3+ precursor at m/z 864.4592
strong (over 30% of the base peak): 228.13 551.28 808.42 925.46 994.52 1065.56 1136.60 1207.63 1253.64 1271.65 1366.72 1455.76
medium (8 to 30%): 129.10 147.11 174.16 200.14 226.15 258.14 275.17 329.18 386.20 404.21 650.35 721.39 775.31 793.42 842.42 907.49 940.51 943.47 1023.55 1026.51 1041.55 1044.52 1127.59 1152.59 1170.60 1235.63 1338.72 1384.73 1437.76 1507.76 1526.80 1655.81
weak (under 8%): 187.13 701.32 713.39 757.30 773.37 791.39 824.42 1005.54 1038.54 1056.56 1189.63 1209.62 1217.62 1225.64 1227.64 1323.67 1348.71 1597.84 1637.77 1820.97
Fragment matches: y2 +QK at 275.17 | y3 +E at 404.21 | y4 +F at 551.28 | y5 +V at 650.35 | y6 +A at 721.39 | y7 +S at 808.42 | y8 +V at 907.49 | y9 +S at 994.52 | y10 +A at 1065.56 | y11 +A at 1136.60 | y12 +A at 1207.63 | b2 +NL at 228.13 | b3 +T at 329.18 | b9 at 940.51 | b10 +T at 1041.55 | b11 +E at 1170.60 | b12 +T at 1271.65 | b13 +I at 1384.73 | b14 +A at 1455.76 | b15 +A at 1526.80 | b16 +A at 1597.84 | y1-H2O at 129.10 | y3-H2O at 386.20 | y7-NH3 at 791.39 | y12-H2O at 1189.63 | b10-H2O at 1023.55 | b11-H2O at 1152.59 | b12-H2O at 1253.64 | b13-H2O at 1366.72 | b14-H2O at 1437.76 | a2 at 200.14 | int PK at 226.15
Proposed peptide: NLTPKPTSTTETIAAASVSAVFEQK
Probability: 99%
Chemical formula: C113H187N29O40; Calculated mass: 2590.3490 Da; Precursor mass error: +2.6 ppm; Explained intensity: 74%; Bonds covered: 17 of 24; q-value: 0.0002; Neutral mass: 2590.356 Da; Order not shown by the fragments: N1-L2, P4-T9, Q24-K25

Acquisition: The protease used was trypsin.